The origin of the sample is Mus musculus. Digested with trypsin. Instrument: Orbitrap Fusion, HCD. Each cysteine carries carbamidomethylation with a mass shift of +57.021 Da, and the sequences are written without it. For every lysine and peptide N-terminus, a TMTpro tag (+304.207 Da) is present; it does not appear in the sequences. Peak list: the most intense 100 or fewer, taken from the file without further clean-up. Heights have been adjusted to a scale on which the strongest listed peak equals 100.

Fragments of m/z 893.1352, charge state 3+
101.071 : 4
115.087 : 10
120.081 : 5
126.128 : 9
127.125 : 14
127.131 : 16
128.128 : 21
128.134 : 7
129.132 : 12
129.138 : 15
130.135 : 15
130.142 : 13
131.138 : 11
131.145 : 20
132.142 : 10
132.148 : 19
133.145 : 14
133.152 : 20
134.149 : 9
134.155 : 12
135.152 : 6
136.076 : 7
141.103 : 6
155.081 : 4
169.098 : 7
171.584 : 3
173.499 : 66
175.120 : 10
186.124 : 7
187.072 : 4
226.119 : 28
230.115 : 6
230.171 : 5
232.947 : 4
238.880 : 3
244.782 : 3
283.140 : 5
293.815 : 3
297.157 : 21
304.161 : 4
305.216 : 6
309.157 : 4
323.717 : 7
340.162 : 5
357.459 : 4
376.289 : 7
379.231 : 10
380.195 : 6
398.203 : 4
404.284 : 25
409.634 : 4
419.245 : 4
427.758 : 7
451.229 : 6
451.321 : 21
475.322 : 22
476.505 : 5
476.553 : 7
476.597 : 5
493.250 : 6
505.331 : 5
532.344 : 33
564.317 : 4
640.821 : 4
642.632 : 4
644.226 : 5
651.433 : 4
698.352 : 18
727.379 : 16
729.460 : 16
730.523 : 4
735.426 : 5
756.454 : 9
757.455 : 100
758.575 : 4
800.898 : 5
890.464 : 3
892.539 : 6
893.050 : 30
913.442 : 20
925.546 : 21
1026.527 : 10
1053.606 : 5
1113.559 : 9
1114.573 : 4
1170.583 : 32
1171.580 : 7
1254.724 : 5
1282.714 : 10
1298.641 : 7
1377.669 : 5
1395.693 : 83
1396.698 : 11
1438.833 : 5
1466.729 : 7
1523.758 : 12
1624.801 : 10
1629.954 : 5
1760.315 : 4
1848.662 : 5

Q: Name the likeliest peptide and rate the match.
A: VAGPQPAQTGAPQGSLGEYLFER, firm

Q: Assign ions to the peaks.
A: 101.071 is immonium Q, 120.081 is immonium F, 126.128 is tag reporter, 127.125 is tag reporter, 127.131 is tag reporter, 128.128 is tag reporter, 128.134 is tag reporter, 129.132 is tag reporter, 129.138 is tag reporter, 130.135 is tag reporter, 130.142 is tag reporter, 131.138 is tag reporter, 131.145 is tag reporter, 132.142 is tag reporter, 132.148 is tag reporter, 133.145 is tag reporter, 133.152 is tag reporter, 134.149 is tag reporter, 134.155 is tag reporter, 135.152 is tag reporter, 136.076 is immonium Y, 141.103 is int(PA-CO), 155.081 is int(GP), 169.098 is int(PA), 175.120 is y1, 187.072 is int(GE), 226.119 is y3^2, 230.115 is int(QT), 283.140 is int(GPQ), 297.157 is int(QPA), 304.161 is y2, 305.216 is cleaved tag, 376.289 is a1, 380.195 is int(GPQP), 398.203 is int(PAQT), 404.284 is b1, 451.229 is y3, 475.322 is b2, 532.344 is b3, 564.317 is y4, 640.821 is y11-H2O^2, 698.352 is y12^2, 727.379 is y5, 729.460 is a5, 757.455 is b5, 913.442 is y7, 925.546 is b7, 1026.527 is y8, 1053.606 is b8, 1113.559 is y9, 1170.583 is y10, 1171.580 is y10+i, 1254.724 is a11, 1282.714 is b11, 1298.641 is y11, 1395.693 is y12, 1396.698 is y12+i, 1466.729 is y13, 1523.758 is y14, 1624.801 is y15